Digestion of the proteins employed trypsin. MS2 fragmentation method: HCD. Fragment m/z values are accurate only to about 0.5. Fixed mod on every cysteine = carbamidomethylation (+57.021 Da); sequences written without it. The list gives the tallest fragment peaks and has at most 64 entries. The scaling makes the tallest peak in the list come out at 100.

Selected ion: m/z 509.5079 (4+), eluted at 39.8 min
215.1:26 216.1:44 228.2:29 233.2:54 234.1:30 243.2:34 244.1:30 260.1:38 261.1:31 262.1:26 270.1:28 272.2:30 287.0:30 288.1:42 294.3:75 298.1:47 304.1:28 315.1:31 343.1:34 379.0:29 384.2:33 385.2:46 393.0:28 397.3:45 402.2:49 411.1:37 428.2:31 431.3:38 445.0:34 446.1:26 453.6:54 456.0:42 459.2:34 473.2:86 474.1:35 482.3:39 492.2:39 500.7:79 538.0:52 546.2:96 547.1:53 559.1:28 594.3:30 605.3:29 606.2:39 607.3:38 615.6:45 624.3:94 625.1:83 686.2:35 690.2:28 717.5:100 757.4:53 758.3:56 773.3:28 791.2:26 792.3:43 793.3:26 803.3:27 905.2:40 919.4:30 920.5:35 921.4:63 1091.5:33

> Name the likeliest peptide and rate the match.
WTNAEGEGVWIK[+70.0419]YHFK 90%

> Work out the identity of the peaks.
- 294.3: y2 +FK
- 431.3: y3 +H
- 594.3: y4 +Y
- 792.3: y5 +K[+70.0419]
- 1091.5: y7 +WI
- 624.3: y9^2+ +GV
- 717.5: y11^2+ +GE
- 288.1: b2 +WT
- 402.2: b3 +N
- 803.3: b13^2+
- 270.1: b2-H2O
- 260.1: a2
- 473.2: b4 or b9^2+
- 773.3: y12-H2O^2+ or y12-NH3^2+
- 793.3: y5 13C